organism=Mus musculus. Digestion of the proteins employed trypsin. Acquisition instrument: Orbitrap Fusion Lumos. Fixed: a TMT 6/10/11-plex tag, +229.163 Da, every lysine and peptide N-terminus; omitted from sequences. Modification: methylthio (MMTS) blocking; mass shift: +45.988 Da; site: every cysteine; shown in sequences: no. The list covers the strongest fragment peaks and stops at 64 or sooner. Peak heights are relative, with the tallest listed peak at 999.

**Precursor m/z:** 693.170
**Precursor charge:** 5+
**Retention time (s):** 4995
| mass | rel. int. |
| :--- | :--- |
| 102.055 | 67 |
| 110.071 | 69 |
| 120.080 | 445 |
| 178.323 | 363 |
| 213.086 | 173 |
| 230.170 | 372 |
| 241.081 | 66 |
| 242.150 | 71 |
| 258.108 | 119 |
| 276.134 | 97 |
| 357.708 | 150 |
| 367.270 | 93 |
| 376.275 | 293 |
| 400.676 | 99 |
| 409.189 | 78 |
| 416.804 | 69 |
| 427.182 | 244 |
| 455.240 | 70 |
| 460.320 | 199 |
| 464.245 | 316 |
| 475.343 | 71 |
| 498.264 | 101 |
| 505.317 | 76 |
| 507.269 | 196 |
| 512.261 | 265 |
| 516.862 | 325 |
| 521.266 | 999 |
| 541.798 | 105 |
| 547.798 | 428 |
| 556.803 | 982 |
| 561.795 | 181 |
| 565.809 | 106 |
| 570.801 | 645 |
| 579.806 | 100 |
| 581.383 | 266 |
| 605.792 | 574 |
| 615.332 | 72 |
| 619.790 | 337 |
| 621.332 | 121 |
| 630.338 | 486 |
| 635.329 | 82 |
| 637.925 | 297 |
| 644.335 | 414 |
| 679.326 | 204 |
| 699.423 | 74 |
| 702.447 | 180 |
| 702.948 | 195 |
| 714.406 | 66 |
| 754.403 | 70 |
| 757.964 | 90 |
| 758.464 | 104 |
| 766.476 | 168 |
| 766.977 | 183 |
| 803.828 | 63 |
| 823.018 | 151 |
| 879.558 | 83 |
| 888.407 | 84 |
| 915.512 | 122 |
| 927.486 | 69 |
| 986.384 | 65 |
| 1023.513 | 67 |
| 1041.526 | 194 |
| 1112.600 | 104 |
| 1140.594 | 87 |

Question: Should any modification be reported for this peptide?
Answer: Yes, it has oxidation on M2 and phosphorylation on S3.

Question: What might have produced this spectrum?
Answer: AM[Oxidation]S[Phospho]QDGASQFQEVILQELELSVKK
ID confidence: 0.99

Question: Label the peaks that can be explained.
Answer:
376.275 → y1
367.270 → y2²⁺
416.804 → y3²⁺
460.320 → y4²⁺
516.862 → y5²⁺
581.383 → y6²⁺
637.925 → y7²⁺
702.447 → y8²⁺
766.476 → y9²⁺
823.018 → y10²⁺
879.558 → y11²⁺
986.384 → b7
757.964 → y9-NH3²⁺
888.407 → b7-H3PO4
102.055 → immonium E
120.080 → immonium F
230.170 → intact tag
702.948 → y8²⁺ 13C
758.464 → y9-NH3²⁺ 13C
766.977 → y9²⁺ 13C